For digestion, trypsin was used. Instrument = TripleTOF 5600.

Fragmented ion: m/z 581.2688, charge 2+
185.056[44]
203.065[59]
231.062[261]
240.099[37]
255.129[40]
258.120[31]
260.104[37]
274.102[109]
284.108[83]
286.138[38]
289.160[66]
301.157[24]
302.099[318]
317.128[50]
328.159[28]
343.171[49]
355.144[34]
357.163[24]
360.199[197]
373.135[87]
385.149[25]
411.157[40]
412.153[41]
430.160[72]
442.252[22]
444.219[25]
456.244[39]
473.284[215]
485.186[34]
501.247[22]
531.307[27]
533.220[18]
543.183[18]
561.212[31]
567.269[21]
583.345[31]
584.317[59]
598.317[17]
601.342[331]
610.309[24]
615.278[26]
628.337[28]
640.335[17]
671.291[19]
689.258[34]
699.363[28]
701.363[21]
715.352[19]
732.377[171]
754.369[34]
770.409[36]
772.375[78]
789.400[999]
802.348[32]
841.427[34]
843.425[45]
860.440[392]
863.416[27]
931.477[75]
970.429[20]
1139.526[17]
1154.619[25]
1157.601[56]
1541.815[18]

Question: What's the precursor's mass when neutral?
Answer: 1160.523 Da, calculated as (m/z − 1.00728) × 2.

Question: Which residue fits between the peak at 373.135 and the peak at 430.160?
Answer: The spacing of 57.025 matches glycine (G), whose residue mass is 57.021.

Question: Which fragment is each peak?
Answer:
* 289.160 = y2 +NR
* 360.199 = y3 +A
* 473.284 = y4 +I
* 601.342 = y5 +Q
* 732.377 = y6 +M
* 789.400 = y7 +G
* 860.440 = y8 +A
* 931.477 = y9 +A
* 231.062 = b2 +DD
* 302.099 = b3 +A
* 373.135 = b4 +A
* 430.160 = b5 +G
* 689.258 = b7 +MQ
* 802.348 = b8 +I
* 343.171 = y3-NH3
* 584.317 = y5-NH3
* 715.352 = y6-NH3
* 772.375 = y7-NH3
* 843.425 = y8-NH3
* 412.153 = b5-H2O
* 543.183 = b6-H2O
* 203.065 = a2
* 274.102 = a3
* 317.128 = internal-GMQ

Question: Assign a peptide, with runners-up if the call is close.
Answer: DDAAGMQIANR
Estimated confidence: 99%